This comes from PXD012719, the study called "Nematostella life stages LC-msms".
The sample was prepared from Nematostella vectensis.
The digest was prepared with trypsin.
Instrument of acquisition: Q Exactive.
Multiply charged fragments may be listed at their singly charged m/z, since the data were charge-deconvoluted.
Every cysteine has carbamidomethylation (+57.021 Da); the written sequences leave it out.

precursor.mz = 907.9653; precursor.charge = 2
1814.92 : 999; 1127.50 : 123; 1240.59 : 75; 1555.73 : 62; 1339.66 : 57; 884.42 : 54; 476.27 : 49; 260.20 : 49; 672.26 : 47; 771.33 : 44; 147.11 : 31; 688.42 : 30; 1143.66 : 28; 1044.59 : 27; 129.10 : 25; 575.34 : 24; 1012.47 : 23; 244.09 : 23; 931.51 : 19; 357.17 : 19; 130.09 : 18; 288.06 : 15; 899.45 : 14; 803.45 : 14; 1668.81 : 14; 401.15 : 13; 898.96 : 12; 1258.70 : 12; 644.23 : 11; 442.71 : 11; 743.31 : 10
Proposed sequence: M(+15.99)E(-18.01)GLQDVIQDIVSEIK (0.85)
Modified residues: oxidation on M1 and dehydration on E2 | Theoretical neutral mass: 1813.9132 Da | Precursor error: +1.6 ppm | Cleavages seen: 10 of 15 | Taxon: Nematostella vectensis | Stretches of unproven order: M1-Q5, S13-E14
Peak assignments:
m/z 129.10: y1-H2O
m/z 130.09: y1-NH3
m/z 147.11: y1
m/z 244.09: int QD
m/z 260.20: y2
m/z 357.17: int LQD
m/z 476.27: y4
m/z 575.34: y5
m/z 672.26: b6
m/z 688.42: y6
m/z 771.33: b7
m/z 803.45: y7
m/z 884.42: b8
m/z 898.96: prec-H2O++
m/z 899.45: prec-NH3++
m/z 931.51: y8
m/z 1012.47: b9
m/z 1044.59: y9
m/z 1127.50: b10
m/z 1143.66: y10
m/z 1240.59: b11
m/z 1258.70: y11
m/z 1339.66: b12
m/z 1555.73: b14
m/z 1668.81: b15
m/z 1814.92: prec